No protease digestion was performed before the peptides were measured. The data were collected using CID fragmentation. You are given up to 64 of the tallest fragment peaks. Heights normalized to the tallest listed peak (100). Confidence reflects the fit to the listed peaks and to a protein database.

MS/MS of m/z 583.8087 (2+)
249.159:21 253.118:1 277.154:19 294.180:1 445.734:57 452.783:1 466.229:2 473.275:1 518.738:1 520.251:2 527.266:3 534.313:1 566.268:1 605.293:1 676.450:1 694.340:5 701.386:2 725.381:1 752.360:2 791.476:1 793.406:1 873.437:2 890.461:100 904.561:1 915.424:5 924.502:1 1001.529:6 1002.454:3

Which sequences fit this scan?
IYPVDLGDKF
Estimated confidence: 99%

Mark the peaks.
a2: 249.159
b2: 277.154
y2: 294.180
y8²⁺: 445.734
y4: 466.229
b4: 473.275
y9²⁺: 527.266
y6: 694.340
b6: 701.386
y7: 793.406
b8: 873.437
y8: 890.461
b9: 1001.529

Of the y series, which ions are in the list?
y2, y4, y6, y7, y8 and y9.